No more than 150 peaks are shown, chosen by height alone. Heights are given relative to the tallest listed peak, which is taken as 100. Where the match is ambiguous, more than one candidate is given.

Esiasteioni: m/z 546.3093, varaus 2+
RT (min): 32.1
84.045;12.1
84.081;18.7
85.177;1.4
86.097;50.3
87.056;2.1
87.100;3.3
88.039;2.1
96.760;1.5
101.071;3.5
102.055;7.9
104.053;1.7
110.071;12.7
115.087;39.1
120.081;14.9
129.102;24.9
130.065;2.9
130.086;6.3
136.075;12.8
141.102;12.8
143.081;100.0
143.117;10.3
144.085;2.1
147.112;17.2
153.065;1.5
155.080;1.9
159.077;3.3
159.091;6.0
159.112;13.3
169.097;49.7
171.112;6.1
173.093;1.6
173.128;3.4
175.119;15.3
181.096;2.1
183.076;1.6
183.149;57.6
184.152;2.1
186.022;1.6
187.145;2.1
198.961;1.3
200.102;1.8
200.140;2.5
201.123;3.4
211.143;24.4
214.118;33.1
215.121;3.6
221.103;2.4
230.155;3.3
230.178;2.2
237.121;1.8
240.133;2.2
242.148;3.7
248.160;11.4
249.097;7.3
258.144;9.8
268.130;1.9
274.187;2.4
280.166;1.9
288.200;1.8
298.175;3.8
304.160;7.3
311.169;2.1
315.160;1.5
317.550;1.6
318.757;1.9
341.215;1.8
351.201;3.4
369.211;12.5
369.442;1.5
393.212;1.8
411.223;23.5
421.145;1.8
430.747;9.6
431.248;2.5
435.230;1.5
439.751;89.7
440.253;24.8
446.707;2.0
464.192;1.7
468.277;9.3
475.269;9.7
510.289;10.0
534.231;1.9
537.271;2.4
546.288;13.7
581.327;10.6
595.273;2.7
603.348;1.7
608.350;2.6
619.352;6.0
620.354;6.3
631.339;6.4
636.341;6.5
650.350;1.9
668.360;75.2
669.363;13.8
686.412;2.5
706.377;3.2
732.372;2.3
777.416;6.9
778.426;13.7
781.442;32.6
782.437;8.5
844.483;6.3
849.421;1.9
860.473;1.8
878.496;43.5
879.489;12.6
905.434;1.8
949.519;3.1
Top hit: AAAPLSAVYTK
P(correct): 0.99
Not ruled out: none found
Elemental formula: C50H82N12O15
Error: +1.6 ppm
From protein: Perforin-like protein PLP1 (TGGT1_204130, S7UUF6)
Organism: Toxoplasma gondii
Observed mass: 1090.604 Da
Order taken from the database: none
Peak labels:
84.081	Imm-K-NH3
86.097	Imm-L/I
87.100	Imm-L/I isotope
115.087	a2
129.102	y1-H2O
130.086	y1-NH3
136.075	Imm-Y
141.102	internal-AP-CO
143.081	b2
143.117	internal-AV-CO
144.085	b2 isotope
147.112	y1
159.077	internal-SA
169.097	internal-AP
171.112	internal-AV
173.128	internal-LS-CO
183.149	internal-PL-CO
184.152	internal-PL-CO isotope
201.123	internal-LS
211.143	internal-PL
214.118	b3
215.121	b3 isotope
240.133	internal-AAP
248.160	y2
258.144	internal-SAV
280.166	internal-PLS-H2O
298.175	internal-PLS
311.169	b4
369.211	internal-APLS
393.212	y3-H2O
411.223	y3
430.747	y8-H2O++
431.248	y8-H2O++ isotope
439.751	y8++
440.253	y8++ isotope
468.277	internal-PLSAV
475.269	y9++
510.289	y4
581.327	y5
631.339	internal-PLSAVY
650.350	y6-H2O
668.360	y6
669.363	y6 isotope
781.442	y7
878.496	y8

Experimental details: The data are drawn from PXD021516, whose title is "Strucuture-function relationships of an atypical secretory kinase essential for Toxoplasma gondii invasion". Sample origin: Toxoplasma gondii GT1. Proteins were subjected to digestion with trypsin. Which instrument? Q Exactive Plus.